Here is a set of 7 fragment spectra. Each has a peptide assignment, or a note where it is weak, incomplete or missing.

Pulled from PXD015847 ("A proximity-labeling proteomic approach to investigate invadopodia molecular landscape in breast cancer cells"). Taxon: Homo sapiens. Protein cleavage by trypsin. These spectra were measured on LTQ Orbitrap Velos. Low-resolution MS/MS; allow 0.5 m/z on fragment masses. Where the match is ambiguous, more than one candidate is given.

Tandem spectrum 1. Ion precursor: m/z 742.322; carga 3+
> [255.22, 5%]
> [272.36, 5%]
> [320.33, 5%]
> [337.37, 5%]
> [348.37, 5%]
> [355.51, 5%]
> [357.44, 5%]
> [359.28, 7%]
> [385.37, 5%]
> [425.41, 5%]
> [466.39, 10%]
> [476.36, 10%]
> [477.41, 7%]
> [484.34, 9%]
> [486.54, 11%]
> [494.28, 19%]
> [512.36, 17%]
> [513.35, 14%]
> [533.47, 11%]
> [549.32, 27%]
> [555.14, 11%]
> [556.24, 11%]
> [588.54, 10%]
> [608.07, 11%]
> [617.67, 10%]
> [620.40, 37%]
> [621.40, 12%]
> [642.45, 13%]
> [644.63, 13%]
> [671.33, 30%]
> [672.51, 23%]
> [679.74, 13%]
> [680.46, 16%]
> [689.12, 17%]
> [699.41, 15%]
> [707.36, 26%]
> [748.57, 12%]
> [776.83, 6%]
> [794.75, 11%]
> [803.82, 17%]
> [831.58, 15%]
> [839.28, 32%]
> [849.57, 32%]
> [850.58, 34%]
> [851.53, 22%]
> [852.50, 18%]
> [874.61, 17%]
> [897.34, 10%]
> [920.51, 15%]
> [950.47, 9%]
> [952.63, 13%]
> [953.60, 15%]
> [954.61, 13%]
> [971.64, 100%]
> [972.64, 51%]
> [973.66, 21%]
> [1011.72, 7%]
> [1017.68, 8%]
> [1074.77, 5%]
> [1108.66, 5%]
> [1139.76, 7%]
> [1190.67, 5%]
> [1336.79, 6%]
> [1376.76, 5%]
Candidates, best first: {"KNDN(deam)GTEAWGC(cam)AATQASNSGGK": 0.65, "KN(deam)DNGTEAWGC(cam)AATQASNSGGK": 0.30}
Organism: Homo sapiens
Observed mass: 2223.944 Da
Fragment annotation (first sequence): 348.37 = y4, 549.32 = y6, 620.40 = y7, 748.57 = y8, 849.57 = y9, 425.41 = y9²⁺, 920.51 = y10, 1017.68 = b9, 803.82 = b15²⁺, 839.28 = b16²⁺, 1011.72 = b20²⁺, 1190.67 = y13-H2O, 512.36 = b5-H2O, 689.12 = b13²⁺ or y14-H2O²⁺, 621.40 = y7+i

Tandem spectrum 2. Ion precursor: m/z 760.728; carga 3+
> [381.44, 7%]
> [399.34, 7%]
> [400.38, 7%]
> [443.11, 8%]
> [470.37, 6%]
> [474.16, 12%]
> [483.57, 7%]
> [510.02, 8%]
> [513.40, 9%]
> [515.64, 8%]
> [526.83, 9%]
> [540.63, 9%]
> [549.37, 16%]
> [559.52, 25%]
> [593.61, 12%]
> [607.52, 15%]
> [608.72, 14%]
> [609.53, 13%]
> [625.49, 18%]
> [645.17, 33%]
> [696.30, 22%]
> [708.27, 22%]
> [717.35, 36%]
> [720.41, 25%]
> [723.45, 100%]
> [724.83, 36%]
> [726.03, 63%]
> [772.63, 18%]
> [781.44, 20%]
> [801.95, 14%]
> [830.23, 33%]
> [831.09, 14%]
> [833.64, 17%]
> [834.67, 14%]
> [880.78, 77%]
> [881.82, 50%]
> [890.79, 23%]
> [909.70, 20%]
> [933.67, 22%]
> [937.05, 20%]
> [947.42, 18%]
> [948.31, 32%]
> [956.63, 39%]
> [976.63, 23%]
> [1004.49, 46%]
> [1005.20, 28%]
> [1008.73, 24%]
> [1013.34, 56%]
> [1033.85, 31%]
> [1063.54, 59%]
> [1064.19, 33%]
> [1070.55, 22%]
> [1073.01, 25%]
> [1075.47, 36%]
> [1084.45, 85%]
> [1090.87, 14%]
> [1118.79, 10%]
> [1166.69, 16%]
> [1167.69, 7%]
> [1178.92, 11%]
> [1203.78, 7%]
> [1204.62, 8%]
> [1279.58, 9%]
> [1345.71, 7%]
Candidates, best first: unknown
Observed mass: 2279.162 Da

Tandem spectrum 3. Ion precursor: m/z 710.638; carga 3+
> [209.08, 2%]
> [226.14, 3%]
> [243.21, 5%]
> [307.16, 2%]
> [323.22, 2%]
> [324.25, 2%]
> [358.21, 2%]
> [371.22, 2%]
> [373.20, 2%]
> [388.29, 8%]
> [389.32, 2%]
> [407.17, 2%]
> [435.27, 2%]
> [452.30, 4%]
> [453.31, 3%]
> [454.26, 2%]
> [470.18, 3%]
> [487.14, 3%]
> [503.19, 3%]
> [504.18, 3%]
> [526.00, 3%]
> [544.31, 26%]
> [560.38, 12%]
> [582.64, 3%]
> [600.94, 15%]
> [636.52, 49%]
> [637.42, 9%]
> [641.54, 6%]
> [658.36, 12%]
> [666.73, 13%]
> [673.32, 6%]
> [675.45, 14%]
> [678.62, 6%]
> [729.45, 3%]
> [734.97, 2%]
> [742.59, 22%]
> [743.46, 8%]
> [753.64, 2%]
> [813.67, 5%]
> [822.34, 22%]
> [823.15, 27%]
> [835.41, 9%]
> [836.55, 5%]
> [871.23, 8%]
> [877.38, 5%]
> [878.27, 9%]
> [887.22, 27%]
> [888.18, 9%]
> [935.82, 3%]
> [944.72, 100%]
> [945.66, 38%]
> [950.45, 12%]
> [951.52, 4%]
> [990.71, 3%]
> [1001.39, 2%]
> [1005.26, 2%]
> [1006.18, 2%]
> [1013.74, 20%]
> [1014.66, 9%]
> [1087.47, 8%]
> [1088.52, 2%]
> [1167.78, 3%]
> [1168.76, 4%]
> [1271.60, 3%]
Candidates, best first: {"NQDEC(cam)VIALHDC(cam)N(deam)GDVNR": 0.85, "NQDEC(cam)VIALHDC(cam)NGDVN(deam)R": 0.10}
Formula: C83H132N28O34S2
Backbone bonds with an ion: 13 of 17
Organism: Homo sapiens
Observed mass: 2128.892 Da
Stretches of unproven order: N1-Q2, V6-I7, V16-R18
Fragment annotation (first sequence): 388.29 = y3, 503.19 = y4, 560.38 = y5, 675.45 = y6, 835.41 = y7, 950.45 = y8, 1087.47 = y9, 544.31 = y9²⁺, 600.94 = y10²⁺, 1271.60 = y11, 636.52 = y11²⁺, 742.59 = y13²⁺, 822.34 = y14²⁺, 887.22 = y15²⁺, 944.72 = y16²⁺, 243.21 = b2, 358.21 = b3, 487.14 = b4, 658.36 = y6-NH3, 226.14 = b2-NH3, 470.18 = b4-NH3, 389.32 = y3+i, 836.55 = y7+i, 951.52 = y8+i, 1088.52 = y9+i

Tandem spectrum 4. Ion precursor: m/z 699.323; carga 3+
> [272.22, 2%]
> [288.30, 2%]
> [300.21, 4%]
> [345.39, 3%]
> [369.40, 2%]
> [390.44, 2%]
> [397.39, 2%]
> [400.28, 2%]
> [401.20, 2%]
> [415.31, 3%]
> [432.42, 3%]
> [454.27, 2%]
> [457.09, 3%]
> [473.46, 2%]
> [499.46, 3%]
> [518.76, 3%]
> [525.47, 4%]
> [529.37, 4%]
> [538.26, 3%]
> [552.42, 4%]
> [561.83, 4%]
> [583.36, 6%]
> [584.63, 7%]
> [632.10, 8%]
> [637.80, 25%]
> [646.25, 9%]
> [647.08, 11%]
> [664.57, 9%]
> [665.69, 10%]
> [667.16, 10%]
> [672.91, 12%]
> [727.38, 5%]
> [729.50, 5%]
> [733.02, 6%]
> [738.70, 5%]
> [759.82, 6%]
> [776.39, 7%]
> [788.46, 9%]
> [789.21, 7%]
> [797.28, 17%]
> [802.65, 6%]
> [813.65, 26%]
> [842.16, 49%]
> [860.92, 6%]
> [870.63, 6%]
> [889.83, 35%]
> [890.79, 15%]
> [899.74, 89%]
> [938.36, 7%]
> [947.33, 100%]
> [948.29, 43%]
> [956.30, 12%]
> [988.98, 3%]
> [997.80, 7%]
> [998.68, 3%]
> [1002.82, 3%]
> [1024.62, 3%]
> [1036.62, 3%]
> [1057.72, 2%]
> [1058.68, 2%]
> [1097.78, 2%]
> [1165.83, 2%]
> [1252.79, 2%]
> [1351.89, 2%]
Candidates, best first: {"TTDGQQ(deam)IWEMEATVDKDK": 0.75, "TTDGQ(deam)QIWEMEATVDKDK": 0.20}
Organism: Homo sapiens
Observed mass: 2094.947 Da
Fragment annotation (first sequence): 776.39 = y7, 1036.62 = y9, 518.76 = y9²⁺, 583.36 = y10²⁺, 733.02 = y12²⁺, 797.28 = y13²⁺, 889.83 = y15²⁺, 947.33 = y16²⁺, 665.69 = y17³⁺, 667.16 = y11-H2O²⁺, 788.46 = y13-H2O²⁺, 300.21 = b3-H2O, 727.38 = b7-H2O

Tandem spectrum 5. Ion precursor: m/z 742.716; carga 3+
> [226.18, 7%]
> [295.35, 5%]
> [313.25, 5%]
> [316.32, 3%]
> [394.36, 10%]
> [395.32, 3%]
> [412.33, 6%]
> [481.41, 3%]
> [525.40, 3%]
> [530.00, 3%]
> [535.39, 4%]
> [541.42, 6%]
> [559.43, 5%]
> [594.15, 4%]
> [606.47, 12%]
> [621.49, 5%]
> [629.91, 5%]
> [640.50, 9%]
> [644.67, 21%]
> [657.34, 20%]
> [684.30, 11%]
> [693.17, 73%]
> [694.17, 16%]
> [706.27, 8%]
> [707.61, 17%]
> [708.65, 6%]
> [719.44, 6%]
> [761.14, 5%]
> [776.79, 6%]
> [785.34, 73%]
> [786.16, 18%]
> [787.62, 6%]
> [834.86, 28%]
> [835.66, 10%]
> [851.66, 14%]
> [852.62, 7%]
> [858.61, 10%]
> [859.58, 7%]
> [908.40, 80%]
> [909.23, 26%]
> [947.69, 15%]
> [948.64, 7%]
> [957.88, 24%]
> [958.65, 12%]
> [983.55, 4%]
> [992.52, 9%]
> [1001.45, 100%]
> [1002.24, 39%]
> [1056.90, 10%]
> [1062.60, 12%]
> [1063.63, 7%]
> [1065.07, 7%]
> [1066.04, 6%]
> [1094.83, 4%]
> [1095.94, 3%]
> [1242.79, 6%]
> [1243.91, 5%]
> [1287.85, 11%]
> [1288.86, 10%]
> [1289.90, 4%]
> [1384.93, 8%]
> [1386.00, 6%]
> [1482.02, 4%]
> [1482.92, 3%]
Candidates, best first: {"PQSVFVSPPPKDNNLSC(cam)ALR": 0.99}
Formula: C97H156N28O30S
Backbone bonds with an ion: 13 of 19
Organism: Homo sapiens
Observed mass: 2225.126 Da
Stretches of unproven order: P10-K11, S16-R20
Fragment annotation: 606.47 = y5, 719.44 = y6, 947.69 = y8, 1062.60 = y9, 1287.85 = y11, 644.67 = y11²⁺, 1384.93 = y12, 693.17 = y12²⁺, 1482.02 = y13, 785.34 = y14²⁺, 834.86 = y15²⁺, 908.40 = y16²⁺, 957.88 = y17²⁺, 1001.45 = y18²⁺, 1065.07 = y19²⁺, 226.18 = b2, 313.25 = b3, 412.33 = b4, 559.43 = b5, 295.35 = b3-H2O, 394.36 = b4-H2O, 541.42 = b5-H2O, 640.50 = b12²⁺ or b6-H2O, 684.30 = y12-H2O²⁺ or y12-NH3²⁺, 948.64 = y8+i, 1063.63 = y9+i, 1288.86 = y11+i, 1386.00 = y12+i, 1482.92 = y13+i

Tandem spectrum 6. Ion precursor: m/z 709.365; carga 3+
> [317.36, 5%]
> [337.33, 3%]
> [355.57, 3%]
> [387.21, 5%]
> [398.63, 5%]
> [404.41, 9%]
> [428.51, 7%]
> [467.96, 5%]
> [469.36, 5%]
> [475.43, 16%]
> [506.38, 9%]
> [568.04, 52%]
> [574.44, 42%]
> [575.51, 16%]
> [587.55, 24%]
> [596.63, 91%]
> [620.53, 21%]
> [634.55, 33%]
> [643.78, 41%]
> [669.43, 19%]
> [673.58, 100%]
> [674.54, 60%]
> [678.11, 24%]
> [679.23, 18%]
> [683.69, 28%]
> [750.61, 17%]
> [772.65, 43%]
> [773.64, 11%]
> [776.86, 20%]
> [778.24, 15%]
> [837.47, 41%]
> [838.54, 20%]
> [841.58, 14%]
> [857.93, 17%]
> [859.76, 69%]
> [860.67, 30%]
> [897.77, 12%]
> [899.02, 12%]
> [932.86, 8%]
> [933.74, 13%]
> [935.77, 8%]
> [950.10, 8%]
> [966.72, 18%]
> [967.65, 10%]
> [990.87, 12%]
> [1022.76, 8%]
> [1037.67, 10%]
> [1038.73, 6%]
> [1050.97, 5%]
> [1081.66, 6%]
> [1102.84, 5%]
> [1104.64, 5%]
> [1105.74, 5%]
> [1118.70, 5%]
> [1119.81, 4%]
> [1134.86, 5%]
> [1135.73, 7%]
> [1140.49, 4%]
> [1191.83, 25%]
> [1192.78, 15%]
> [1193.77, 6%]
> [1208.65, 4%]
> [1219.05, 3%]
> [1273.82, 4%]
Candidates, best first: {"VKAEN(deam)GFQDNYSVVVASGLK": 0.75, "VKAENGFQ(deam)DNYSVVVASGLK": 0.15, "VKAENGFQDN(deam)YSVVVASGLK": 0.10}
Organism: Homo sapiens
Observed mass: 2125.073 Da
Fragment annotation (first sequence): 317.36 = y3, 404.41 = y4, 475.43 = y5, 574.44 = y6, 673.58 = y7, 337.33 = y7²⁺, 772.65 = y8, 859.76 = y9, 1022.76 = y10, 950.10 = y18²⁺, 428.51 = b4, 1104.64 = b10, 634.55 = b11²⁺, 678.11 = b12²⁺, 776.86 = b14²⁺, 990.87 = b19²⁺, 1118.70 = y11-H2O, 575.51 = y6+i, 773.64 = y8+i, 860.67 = y9+i, 1105.74 = b10+i, 1119.81 = y11-H2O+i

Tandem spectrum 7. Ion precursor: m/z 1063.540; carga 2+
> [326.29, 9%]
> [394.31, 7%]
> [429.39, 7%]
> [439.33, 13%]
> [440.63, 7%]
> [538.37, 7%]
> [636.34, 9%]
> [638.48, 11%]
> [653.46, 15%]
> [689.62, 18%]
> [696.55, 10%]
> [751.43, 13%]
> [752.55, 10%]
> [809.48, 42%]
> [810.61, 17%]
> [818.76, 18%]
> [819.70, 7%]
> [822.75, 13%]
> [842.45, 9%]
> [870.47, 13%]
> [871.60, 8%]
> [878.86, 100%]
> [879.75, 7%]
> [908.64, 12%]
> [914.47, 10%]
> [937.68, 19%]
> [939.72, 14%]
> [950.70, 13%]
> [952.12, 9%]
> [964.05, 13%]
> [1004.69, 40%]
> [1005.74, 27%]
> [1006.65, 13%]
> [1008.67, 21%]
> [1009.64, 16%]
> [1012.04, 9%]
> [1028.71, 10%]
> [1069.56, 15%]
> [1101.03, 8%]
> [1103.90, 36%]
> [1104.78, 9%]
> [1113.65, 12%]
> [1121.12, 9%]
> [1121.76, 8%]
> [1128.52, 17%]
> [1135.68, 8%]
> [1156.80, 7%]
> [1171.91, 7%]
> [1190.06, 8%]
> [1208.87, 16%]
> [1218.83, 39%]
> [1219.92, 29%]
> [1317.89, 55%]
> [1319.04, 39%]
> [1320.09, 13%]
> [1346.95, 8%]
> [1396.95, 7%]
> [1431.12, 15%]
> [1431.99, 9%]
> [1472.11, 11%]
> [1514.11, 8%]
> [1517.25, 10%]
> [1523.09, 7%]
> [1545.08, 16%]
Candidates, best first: {"C(pyrocam)GGLPNNIVDVWEFLGKPK": 0.50}
Observed mass: 2125.065 Da
Fragment annotation: 429.39 = y4, 689.62 = y6, 818.76 = y7, 1004.69 = y8, 1103.90 = y9, 1218.83 = y10, 1317.89 = y11, 1431.12 = y12, 1545.08 = y13, 878.86 = y15²⁺, 696.55 = b7, 809.48 = b8, 908.64 = b9, 810.61 = b8+i, 819.70 = y7+i, 1005.74 = y8+i, 1104.78 = y9+i, 1219.92 = y10+i, 1319.04 = y11+i, 1431.99 = y12+i